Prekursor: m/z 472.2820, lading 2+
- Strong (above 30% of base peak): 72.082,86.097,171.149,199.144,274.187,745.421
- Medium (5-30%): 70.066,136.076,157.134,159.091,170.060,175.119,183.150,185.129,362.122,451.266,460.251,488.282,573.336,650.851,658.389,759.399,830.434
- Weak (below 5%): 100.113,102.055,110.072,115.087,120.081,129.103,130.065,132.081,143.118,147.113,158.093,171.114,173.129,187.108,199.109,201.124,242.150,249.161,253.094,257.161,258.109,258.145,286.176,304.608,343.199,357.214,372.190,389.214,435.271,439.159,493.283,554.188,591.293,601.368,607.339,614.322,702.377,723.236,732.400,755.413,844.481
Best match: VVSGIVDVR
Assignment confidence: firm
Next best: none close
PTMs: none
Molecular formula: C41H74N12O13
Theoretical neutral mass: 942.5498 Da
Explained intensity: 69%
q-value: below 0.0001
Stretches of unproven order: none
Assignments: 175.119 = y1; 274.187 = y2; 389.214 = y3; 488.282 = y4; 601.368 = y5; 658.389 = y6; 745.421 = y7; 199.144 = b2; 286.176 = b3; 343.199 = b4; 158.093 = y1-NH3; 257.161 = y2-NH3; 372.190 = y3-NH3; 171.149 = a2; 143.118 = int. GI-CO; 171.114 = int. GI; 187.108 = int. VS; 258.145 = int. SGI; 357.214 = int. VSGI; 72.082 = imm V; 86.097 = imm L/I
Likely co-fragmented peptide: IAGELGLDR, charge 2, m/z 472.26; its peaks: 185.129 = b2; 242.150 = b3; 460.251 = y4; 573.336 = y5; 702.377 = y6; 759.399 = y7; 830.434 = y8

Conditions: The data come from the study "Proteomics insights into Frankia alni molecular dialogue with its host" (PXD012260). The origin of the sample is Frankia alni ACN14a. The sample: strain: ACN14a. The peptides come from proteins digested with trypsin. The instrument in this experiment was Q Exactive.